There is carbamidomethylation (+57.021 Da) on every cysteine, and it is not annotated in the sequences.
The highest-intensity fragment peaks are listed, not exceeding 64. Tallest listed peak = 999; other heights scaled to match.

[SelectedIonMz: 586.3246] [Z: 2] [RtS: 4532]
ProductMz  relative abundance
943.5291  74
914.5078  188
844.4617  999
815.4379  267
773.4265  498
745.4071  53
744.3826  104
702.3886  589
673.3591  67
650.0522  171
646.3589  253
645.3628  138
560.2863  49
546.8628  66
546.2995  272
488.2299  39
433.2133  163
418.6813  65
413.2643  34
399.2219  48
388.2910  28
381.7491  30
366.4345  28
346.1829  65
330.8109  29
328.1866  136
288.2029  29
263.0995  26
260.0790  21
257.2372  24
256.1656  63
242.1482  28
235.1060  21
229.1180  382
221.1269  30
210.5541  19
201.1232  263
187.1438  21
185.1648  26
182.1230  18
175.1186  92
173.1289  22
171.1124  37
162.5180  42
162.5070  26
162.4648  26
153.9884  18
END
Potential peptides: {"DLVAAGVLSGNR": "99%"}
Mods: none | Molecular formula: C49H86N16O17 | Calculated mass: 1170.6357 Da | Precursor error: -0.9 ppm | Matched intensity: 66% | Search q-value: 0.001 | From protein: Cytoplasmic aconitate hydratase (aco1, A0A6P6KIP2) | Position in protein: 525-536 | Precursor neutral mass: 1170.635 Da | Specificity: one end was not made by the enzyme | Order not shown by the fragments: D1-L2, G10-N11
Matched peaks:
mz,ion
175.1186,y1+
346.1829,y3+
433.2133,y4+
546.2995,y5+
645.3628,y6+
702.3886,y7+
773.4265,y8+
844.4617,y9+
943.5291,y10+
229.1180,b2+
328.1866,b3+
399.2219,b4+
201.1232,a2+
171.1124,VA internal
242.1482,VAA internal

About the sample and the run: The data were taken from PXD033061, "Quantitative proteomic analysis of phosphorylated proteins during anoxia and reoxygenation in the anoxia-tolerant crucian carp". Origin (species): Carassius carassius. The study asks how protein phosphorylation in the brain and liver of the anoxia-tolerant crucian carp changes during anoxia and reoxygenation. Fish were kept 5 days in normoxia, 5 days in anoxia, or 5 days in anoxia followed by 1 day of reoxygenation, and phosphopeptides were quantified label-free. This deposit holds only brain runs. The sample: material: brain; extract: phosphopeptides (TiO2 enrichment). Enzyme: trypsin. MS used: Q Exactive.